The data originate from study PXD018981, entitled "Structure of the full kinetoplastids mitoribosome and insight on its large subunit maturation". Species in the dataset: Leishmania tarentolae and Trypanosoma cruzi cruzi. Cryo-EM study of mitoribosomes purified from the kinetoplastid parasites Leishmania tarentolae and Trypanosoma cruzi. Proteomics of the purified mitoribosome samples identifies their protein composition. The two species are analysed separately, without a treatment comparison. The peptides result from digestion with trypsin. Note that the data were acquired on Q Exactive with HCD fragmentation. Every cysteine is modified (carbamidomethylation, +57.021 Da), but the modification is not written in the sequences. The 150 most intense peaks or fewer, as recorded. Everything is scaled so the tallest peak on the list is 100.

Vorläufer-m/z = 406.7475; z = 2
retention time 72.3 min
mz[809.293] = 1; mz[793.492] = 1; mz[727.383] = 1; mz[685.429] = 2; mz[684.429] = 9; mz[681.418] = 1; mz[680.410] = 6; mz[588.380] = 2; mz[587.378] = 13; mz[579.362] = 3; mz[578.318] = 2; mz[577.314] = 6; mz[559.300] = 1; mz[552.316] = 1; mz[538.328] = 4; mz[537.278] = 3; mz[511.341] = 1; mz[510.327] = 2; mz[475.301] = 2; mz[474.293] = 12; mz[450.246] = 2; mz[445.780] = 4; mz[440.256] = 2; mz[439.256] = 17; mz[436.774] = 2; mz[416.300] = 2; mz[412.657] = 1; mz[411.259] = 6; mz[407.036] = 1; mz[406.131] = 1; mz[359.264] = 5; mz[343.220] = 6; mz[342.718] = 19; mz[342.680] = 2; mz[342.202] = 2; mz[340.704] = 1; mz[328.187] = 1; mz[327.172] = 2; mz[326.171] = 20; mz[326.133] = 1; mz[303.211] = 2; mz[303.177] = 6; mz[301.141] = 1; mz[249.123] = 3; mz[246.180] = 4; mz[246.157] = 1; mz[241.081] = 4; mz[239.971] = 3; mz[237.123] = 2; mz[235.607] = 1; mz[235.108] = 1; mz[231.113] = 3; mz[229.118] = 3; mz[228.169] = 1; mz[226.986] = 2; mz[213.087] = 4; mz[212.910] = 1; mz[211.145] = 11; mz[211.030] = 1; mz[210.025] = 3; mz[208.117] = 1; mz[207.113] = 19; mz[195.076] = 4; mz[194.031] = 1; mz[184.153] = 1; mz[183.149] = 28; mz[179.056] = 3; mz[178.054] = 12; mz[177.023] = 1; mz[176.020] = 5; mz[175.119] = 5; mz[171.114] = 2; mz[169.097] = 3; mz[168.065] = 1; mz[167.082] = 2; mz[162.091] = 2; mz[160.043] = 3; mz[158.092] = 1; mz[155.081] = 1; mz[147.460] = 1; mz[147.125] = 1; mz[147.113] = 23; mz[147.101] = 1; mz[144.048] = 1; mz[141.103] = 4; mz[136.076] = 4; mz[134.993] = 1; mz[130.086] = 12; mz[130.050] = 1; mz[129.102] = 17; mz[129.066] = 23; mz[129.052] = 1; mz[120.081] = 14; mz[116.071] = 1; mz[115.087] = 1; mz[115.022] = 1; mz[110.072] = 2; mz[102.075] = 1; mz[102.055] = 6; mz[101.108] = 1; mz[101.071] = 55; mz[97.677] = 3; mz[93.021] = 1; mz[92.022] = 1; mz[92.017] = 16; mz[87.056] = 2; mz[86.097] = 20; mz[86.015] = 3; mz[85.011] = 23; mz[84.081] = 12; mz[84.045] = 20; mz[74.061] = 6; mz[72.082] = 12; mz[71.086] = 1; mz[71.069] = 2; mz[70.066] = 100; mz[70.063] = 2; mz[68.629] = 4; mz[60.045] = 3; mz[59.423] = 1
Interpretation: GAPLDLVK 99%
Formula: C37H65N9O11
Bonds covered: 6 of 7
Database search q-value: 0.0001
Precursor neutral mass: 811.480 Da
Order not shown by the fragments: G1-A2
Ions assigned: imm. P 70.066 | imm. P isotope 71.069 | imm. V 72.082 | imm. K-NH3 84.081 | imm. L/I 86.097 | a2 101.071 | imm. K 101.108 | a2 isotope 102.075 | b2 129.066 | y1-H2O 129.102 | y1-NH3 130.086 | int. AP-CO 141.103 | y1 147.113 | int. AP 169.097 | int. PL-CO 183.149 | int. PL-CO isotope 184.153 | int. PL 211.145 | y2-H2O 228.169 | int. LD 229.118 | y2 246.180 | int. PLD 326.171 | int. PLD isotope 327.172 | int. DLV 328.187 | int. LDL 342.202 | y6 2+ 342.718 | y6 2+ isotope 343.220 | y3 359.264 | int. PLDL 439.256 | int. PLDL isotope 440.256 | y4 474.293 | y4 isotope 475.301 | int. PLDLV 538.328 | y5 587.378 | y5 isotope 588.380 | y6 684.429 | y6 isotope 685.429
Probable second peptide in the scan: EEAPLTYLRK, 3+, precursor 407.23. Ions: y2 303.211 | y3 416.300 | y4 579.362 | y5 680.410 | y6 793.492